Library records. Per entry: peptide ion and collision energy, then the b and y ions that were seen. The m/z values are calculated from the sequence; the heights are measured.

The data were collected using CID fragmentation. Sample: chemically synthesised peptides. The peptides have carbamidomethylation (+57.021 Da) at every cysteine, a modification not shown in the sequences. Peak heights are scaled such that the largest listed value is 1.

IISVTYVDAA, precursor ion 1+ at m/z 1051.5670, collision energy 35
x=514.324 y=0.08 "b5+"
x=538.251 y=0.04 "y5+"
x=639.298 y=0.14 "y6+"
x=677.387 y=0.19 "b6+"
x=738.367 y=0.04 "y7+"
x=776.455 y=0.43 "b7+"
x=825.399 y=0.11 "y8+"
x=891.482 y=0.58 "b8+"
x=962.519 y=1.00 "b9+"

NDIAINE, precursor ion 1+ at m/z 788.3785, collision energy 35
x=230.077 y=0.02 "b2+"
x=262.103 y=0.05 "y2+"
x=343.161 y=0.32 "b3+"
x=375.187 y=0.10 "y3+"
x=414.198 y=0.62 "b4+"
x=446.225 y=0.17 "y4+"
x=527.282 y=1.00 "b5+"
x=559.309 y=0.08 "y5+"
x=641.325 y=0.31 "b6+"

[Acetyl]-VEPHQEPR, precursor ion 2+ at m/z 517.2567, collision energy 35
x=175.119 y=0.03 "y1+"
x=271.129 y=0.02 "b2+"
x=272.172 y=0.42 "y2+"
x=333.670 y=0.17 "y5++"
x=382.196 y=1.00 "y6++"
x=401.214 y=0.05 "y3+"
x=446.717 y=0.08 "y7++"
x=505.241 y=0.06 "b4+"
x=529.273 y=0.11 "y4+"
x=633.299 y=0.04 "b5+"
x=666.332 y=0.05 "y5+"
x=762.342 y=0.32 "b6+"
x=763.385 y=0.33 "y6+"
x=892.427 y=0.02 "y7+"

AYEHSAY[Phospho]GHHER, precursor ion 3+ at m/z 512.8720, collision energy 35
x=175.119 y=0.18 "y1+"
x=221.114 y=0.08 "y3++"
x=235.108 y=0.32 "b2+"
x=251.108 y=0.02 "b4++"
x=289.643 y=0.12 "y4++"
x=304.162 y=0.15 "y2+"
x=318.154 y=0.06 "y5++"
x=330.143 y=0.02 "b6++"
x=364.150 y=0.09 "b3+"
x=439.669 y=0.11 "y6++"
x=441.220 y=0.48 "y3+"
x=451.658 y=0.07 "b7++"
x=475.187 y=0.22 "y7++"
x=480.168 y=0.67 "b8++"
x=501.209 y=0.78 "b4+"
x=518.703 y=0.20 "y8++"
x=548.698 y=0.21 "b9++"
x=578.279 y=0.43 "y4+"
x=587.233 y=1.00 "y9++"
x=588.241 y=0.44 "b5+"
x=617.227 y=0.16 "b10++"
x=635.301 y=0.10 "y5+"
x=651.754 y=0.50 "y10++"
x=659.278 y=0.02 "b6+"
x=681.749 y=0.51 "b11++"
x=733.286 y=0.12 "y11++"
x=878.331 y=0.07 "y6+"
x=902.308 y=0.06 "b7+"
x=949.368 y=0.07 "y7+"
x=959.329 y=0.02 "b8+"
x=1036.400 y=0.07 "y8+"
x=1096.388 y=0.04 "b9+"

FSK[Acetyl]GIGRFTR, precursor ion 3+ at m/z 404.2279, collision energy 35
x=175.119 y=0.04 "y1+"
x=235.108 y=0.09 "b2+"
x=276.167 y=0.04 "y2+"
x=288.163 y=0.01 "b5++"
x=290.172 y=0.03 "y4++"
x=316.674 y=0.01 "b6++"
x=318.682 y=0.10 "y5++"
x=375.224 y=0.07 "y6++"
x=394.724 y=0.30 "b7++"
x=423.235 y=0.04 "y3+"
x=462.235 y=0.02 "b4+"
x=468.259 y=0.02 "b8++"
x=488.788 y=0.68 "y8++"
x=518.782 y=0.02 "b9++"
x=532.304 y=1.00 "y9++"
x=575.319 y=0.01 "b5+"
x=579.336 y=0.02 "y4+"
x=632.340 y=0.02 "b6+"
x=636.358 y=0.02 "y5+"

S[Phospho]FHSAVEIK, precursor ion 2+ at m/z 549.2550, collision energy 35
x=260.197 y=1.00 "y2+"
x=315.074 y=0.01 "b2+"
x=355.139 y=0.13 "b6++"
x=389.239 y=0.08 "y3+"
x=392.222 y=0.63 "y7++"
x=452.133 y=0.16 "b3+"
x=465.756 y=0.34 "y8++"
x=488.308 y=0.08 "y4+"
x=539.165 y=0.03 "b4+"
x=559.345 y=0.07 "y5+"
x=610.202 y=0.03 "b5+"
x=646.377 y=0.85 "y6+"
x=709.271 y=0.07 "b6+"
x=783.436 y=0.04 "y7+"
x=838.313 y=0.58 "b7+"
x=951.397 y=0.11 "b8+"

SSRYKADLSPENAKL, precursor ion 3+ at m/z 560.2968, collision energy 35
x=260.197 y=0.09 "y2+"
x=311.669 y=0.02 "b5++"
x=331.234 y=0.09 "y3+"
x=336.190 y=0.25 "y6++"
x=347.188 y=0.12 "b6++"
x=379.706 y=0.05 "y7++"
x=404.701 y=0.43 "b7++"
x=436.248 y=0.02 "y8++"
x=445.277 y=0.08 "y4+"
x=461.243 y=0.46 "b8++"
x=493.761 y=0.03 "y9++"
x=494.236 y=0.19 "b4+"
x=504.759 y=0.44 "b9++"
x=529.280 y=0.04 "y10++"
x=553.285 y=0.06 "b10++"
x=574.320 y=0.06 "y5+"
x=593.327 y=0.02 "y11++"
x=617.807 y=0.22 "b11++"
x=622.331 y=0.17 "b5+"
x=671.372 y=1.00 "y6+"
x=674.828 y=0.39 "b12++"
x=693.368 y=0.22 "b6+"
x=710.347 y=0.88 "b13++"
x=752.910 y=0.02 "y13++"
x=758.404 y=0.43 "y7+"
x=774.394 y=0.69 "b14++"
x=796.426 y=0.02 "y14++"
x=808.395 y=0.10 "b7+"
x=871.488 y=0.23 "y8+"
x=921.479 y=0.10 "b8+"
x=986.515 y=0.04 "y9+"
x=1008.511 y=0.10 "b9+"

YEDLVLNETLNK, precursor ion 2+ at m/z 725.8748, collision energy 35
x=261.156 y=0.06 "y2+"
x=293.113 y=0.11 "b2+"
x=374.240 y=0.06 "y3+"
x=408.140 y=0.21 "b3+"
x=475.287 y=0.17 "y4+"
x=521.224 y=0.17 "b4+"
x=522.308 y=0.02 "y9++"
x=604.330 y=0.12 "y5+"
x=620.293 y=0.37 "b5+"
x=718.373 y=0.32 "y6+"
x=733.377 y=0.09 "b6+"
x=831.457 y=1.00 "y7+"
x=847.420 y=0.05 "b7+"
x=930.525 y=0.45 "y8+"
x=976.462 y=0.08 "b8+"
x=1043.609 y=0.09 "y9+"
x=1077.510 y=0.06 "b9+"
x=1158.636 y=0.33 "y10+"
x=1190.594 y=0.07 "b10+"
x=1287.679 y=0.03 "y11+"
x=1304.637 y=0.06 "b11+"

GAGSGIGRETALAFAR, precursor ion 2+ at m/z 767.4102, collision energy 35
x=246.156 y=0.03 "y2+"
x=330.141 y=0.03 "b5+"
x=393.224 y=0.10 "y3+"
x=443.225 y=0.02 "b6+"
x=464.262 y=0.20 "y4+"
x=479.241 y=0.03 "b11++"
x=500.246 y=0.03 "b7+"
x=517.791 y=0.06 "y9++"
x=535.783 y=0.03 "b12++"
x=546.301 y=0.06 "y10++"
x=571.302 y=0.04 "b13++"
x=577.346 y=0.17 "y5+"
x=602.844 y=0.07 "y11++"
x=631.354 y=0.15 "y12++"
x=644.836 y=0.04 "b14++"
x=648.383 y=0.23 "y6+"
x=656.347 y=0.17 "b8+"
x=674.870 y=0.09 "y13++"
x=703.381 y=0.13 "y14++"
x=738.900 y=0.05 "y15++"
x=749.430 y=1.00 "y7+"
x=785.390 y=0.18 "b9+"
x=878.473 y=0.57 "y8+"
x=886.438 y=0.09 "b10+"
x=957.475 y=0.22 "b11+"
x=1034.574 y=0.01 "y9+"
x=1070.559 y=0.32 "b12+"
x=1091.596 y=0.02 "y10+"
x=1141.596 y=0.58 "b13+"
x=1261.701 y=0.04 "y12+"
x=1288.664 y=0.26 "b14+"
x=1359.702 y=0.41 "b15+"

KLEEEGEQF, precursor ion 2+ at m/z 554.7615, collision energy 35
x=166.086 y=0.23 "y1+"
x=242.186 y=0.05 "b2+"
x=250.639 y=0.15 "b4++"
x=294.145 y=0.23 "y2+"
x=315.161 y=0.08 "b5++"
x=343.671 y=0.08 "b6++"
x=371.229 y=0.23 "b3+"
x=408.193 y=0.26 "b7++"
x=423.187 y=0.05 "y3+"
x=472.222 y=0.59 "b8++"
x=480.209 y=0.21 "y4+"
x=500.271 y=0.21 "b4+"
x=609.251 y=0.10 "y5+"
x=629.314 y=0.28 "b5+"
x=686.336 y=0.13 "b6+"
x=738.294 y=0.15 "y6+"
x=815.378 y=0.49 "b7+"
x=867.337 y=0.05 "y7+"
x=943.437 y=1.00 "b8+"

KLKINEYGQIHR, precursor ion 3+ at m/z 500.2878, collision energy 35
x=175.119 y=0.23 "y1+"
x=213.135 y=0.04 "y3++"
x=242.186 y=0.06 "b2+"
x=277.164 y=0.04 "y4++"
x=305.675 y=0.13 "y5++"
x=312.178 y=0.23 "y2+"
x=363.729 y=0.04 "b6++"
x=370.281 y=0.09 "b3+"
x=387.206 y=0.32 "y6++"
x=425.262 y=0.30 "y3+"
x=445.261 y=0.09 "b7++"
x=451.728 y=0.09 "y7++"
x=473.771 y=0.34 "b8++"
x=483.365 y=0.25 "b4+"
x=508.749 y=0.08 "y8++"
x=537.801 y=0.06 "b9++"
x=553.320 y=0.15 "y4+"
x=565.291 y=0.11 "y9++"
x=594.343 y=0.09 "b10++"
x=597.408 y=0.08 "b5+"
x=610.342 y=0.51 "y5+"
x=629.339 y=0.40 "y10++"
x=662.872 y=0.21 "b11++"
x=685.881 y=1.00 "y11++"
x=726.451 y=0.09 "b6+"
x=773.405 y=0.19 "y6+"
x=889.514 y=0.02 "b7+"
x=946.536 y=0.02 "b8+"